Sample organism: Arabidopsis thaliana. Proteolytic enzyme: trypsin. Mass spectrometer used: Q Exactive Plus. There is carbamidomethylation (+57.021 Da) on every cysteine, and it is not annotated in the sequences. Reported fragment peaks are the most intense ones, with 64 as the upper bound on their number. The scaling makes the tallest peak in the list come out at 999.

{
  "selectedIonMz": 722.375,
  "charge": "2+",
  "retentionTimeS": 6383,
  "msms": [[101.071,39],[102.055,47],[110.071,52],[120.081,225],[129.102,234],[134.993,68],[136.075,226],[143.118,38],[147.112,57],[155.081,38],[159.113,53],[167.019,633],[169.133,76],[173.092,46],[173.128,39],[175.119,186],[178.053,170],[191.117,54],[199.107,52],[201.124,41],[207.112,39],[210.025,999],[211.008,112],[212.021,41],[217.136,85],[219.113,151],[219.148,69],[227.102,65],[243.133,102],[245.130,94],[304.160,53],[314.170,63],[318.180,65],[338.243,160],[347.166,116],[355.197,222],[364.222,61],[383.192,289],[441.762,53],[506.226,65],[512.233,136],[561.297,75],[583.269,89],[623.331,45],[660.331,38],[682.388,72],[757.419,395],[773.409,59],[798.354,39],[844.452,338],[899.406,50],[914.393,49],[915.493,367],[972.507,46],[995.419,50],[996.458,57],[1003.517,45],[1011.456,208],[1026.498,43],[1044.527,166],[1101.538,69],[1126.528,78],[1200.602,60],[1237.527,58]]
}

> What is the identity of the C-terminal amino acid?
Residue: arginine (R).

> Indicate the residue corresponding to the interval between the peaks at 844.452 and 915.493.
The two peaks differ by 71.041; this matches alanine (A), residue mass 71.037.

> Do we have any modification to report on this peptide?
No, there is none to report.

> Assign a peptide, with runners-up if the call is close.
QSALEASPVTIGDR (99%)

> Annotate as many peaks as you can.
757.419: y7, 915.493: y9, 844.452: y8, 383.192: b4-NH3, 355.197: int(ASPV), 175.119: y1, 1044.527: y10, 512.233: b5-NH3, 347.166: y3, 583.269: b6-NH3, 561.297: y5, 314.170: int(ALE), 102.055: imm. E, 101.071: a1